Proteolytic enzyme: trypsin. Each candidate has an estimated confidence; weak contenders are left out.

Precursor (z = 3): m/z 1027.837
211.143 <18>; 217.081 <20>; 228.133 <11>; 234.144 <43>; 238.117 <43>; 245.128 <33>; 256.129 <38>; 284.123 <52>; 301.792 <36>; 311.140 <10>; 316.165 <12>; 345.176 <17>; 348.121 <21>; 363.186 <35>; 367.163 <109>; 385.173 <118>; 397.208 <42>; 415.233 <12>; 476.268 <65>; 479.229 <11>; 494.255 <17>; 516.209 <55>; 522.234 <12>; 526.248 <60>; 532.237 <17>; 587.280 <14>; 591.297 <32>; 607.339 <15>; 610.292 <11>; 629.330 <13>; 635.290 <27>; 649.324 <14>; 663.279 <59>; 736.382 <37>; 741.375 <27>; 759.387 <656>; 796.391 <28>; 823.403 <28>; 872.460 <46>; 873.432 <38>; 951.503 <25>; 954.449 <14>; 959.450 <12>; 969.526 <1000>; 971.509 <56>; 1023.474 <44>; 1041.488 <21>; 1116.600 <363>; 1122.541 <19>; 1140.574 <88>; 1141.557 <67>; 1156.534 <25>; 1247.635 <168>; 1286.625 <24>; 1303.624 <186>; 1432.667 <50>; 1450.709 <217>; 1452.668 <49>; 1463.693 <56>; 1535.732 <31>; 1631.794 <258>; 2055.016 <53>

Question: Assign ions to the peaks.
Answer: int. PL (211.14), int. SE (217.08), y2 (234.14), int. PAS-H2O (238.12), int. FP (245.13), int. PAS (256.13), int. PAD (284.12), int. YF (311.14), b6-H2O^2 (316.17), y3-H2O (345.18), int. SEM (348.12), y3 (363.19), int. PASE (385.17), int. LPAD (397.21), b4 (415.23), y4 (476.27), int. YFPA (479.23), int. PASEM (516.21), int. PADLE (526.25), y5 (591.30), int. PLPADL (607.34), b6 (649.32), int. PASEMF (663.28), y7-H2O (741.38), y7 (759.39), b7 (796.39), y8 (872.46), y9-H2O (951.50), b9 (954.45), y9 (969.53), b10-H2O (1023.47), b10 (1041.49), y10 (1116.60), b11-H2O (1122.54), b11 (1140.57), y11 (1247.64), b12-NH3 (1286.63), b12 (1303.62), b13-H2O (1432.67), b13 (1450.71), y13 (1463.69), y15 (1631.79)

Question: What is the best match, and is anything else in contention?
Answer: KQSASFFGTSVYFPASEMFPLPADLESK
Probability correct: 0.99

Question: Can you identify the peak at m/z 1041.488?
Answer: m/z 1041.488 represents b10, namely the first 10 residues (KQSASFFGTS), charge 1+.

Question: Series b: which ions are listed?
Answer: b4, b6, b7, b9, b10, b11, b12 and b13.

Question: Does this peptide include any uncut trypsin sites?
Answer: The number of missed sites is 1: after K1.